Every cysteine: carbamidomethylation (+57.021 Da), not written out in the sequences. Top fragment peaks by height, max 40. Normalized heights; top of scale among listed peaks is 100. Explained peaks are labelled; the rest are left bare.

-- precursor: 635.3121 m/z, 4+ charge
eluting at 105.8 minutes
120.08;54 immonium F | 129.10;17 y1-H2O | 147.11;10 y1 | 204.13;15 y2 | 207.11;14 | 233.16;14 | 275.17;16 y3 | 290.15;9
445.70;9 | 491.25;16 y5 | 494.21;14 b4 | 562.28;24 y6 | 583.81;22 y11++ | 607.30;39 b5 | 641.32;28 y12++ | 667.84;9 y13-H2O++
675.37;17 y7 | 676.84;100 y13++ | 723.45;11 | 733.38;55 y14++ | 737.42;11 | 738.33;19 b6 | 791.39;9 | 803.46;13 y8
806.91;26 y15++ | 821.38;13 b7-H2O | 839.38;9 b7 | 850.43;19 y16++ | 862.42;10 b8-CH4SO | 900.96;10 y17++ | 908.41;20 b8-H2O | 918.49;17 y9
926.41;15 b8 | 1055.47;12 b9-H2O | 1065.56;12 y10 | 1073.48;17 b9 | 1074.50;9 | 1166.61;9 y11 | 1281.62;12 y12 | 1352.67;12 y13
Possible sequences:
* KSM[Oxidation]MIMTSFIADTFDKIASEAGK (prob. 60%)
* KSMM[Oxidation]IMTSFIADTFDKIASEAGK (prob. 40%)
These differ only in where the modification sits.
Protein: Histone H2B (TGME49_305160, A0A125YHE2) | Precursor neutral mass: 2537.219 Da

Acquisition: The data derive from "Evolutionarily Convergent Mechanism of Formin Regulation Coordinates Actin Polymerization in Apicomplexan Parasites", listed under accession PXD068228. Species: Toxoplasma gondii ME49. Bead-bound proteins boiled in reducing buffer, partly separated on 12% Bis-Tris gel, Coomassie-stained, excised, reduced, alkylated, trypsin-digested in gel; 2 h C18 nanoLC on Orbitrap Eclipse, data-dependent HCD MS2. Experimental condition: strain: ME49; extract: in-gel tryptic digest. Peptides were generated by digestion with trypsin. The mass spectrometer used for acquisition was Orbitrap Eclipse.